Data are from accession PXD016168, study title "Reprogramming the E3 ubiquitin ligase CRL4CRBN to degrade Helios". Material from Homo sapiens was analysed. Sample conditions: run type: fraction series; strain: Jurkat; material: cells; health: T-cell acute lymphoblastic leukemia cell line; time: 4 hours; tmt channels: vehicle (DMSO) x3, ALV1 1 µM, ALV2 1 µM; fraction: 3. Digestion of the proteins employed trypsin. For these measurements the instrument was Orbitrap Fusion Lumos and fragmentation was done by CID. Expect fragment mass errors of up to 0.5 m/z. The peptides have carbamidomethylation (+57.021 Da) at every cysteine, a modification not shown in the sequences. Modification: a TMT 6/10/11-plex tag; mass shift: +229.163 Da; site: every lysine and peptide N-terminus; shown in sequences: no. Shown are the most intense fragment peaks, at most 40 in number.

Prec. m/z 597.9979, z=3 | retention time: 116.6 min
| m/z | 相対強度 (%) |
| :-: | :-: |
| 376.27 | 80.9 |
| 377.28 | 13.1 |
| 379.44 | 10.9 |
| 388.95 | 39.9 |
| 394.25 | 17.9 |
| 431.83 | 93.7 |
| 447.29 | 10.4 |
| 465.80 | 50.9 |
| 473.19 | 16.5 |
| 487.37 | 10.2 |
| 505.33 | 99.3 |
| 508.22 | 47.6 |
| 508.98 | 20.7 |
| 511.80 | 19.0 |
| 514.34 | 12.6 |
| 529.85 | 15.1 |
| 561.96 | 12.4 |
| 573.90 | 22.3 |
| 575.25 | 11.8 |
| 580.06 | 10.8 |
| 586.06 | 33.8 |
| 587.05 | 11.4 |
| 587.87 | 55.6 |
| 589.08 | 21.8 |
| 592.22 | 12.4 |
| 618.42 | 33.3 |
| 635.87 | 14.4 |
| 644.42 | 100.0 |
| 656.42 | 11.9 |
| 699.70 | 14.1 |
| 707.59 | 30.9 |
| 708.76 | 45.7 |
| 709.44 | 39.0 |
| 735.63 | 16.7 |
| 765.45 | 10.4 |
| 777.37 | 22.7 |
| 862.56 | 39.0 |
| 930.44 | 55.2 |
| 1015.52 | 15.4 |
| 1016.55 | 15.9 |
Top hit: LSPENCPFLEK 99%
Mods: only the fixed ones; Molecular formula: C75[13C]8H132N16[15N]2O23S; Intensity explained: 61%; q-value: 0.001; Protein match: Spatacsin (SPG11, Q96JI7); Protein's organism: Homo sapiens; Measured neutral mass: 1790.972 Da; Order not fixed by the main ion series: L1-E4
Peak identities: y1 = 376.27 | y1 M+1 = 377.28 | y5++ = 431.83 | b6++ = 465.80 | y2-H2O = 487.37 | y2 = 505.33 | y6++ = 511.80 | b7++ = 514.34 | b8++ = 587.87 | p-H2O+++ = 592.22 | y3 = 618.42 | b9++ = 644.42 | b4 = 656.42 | b10++ = 708.76 | y4 = 765.45 | y5 = 862.56 | b6 = 930.44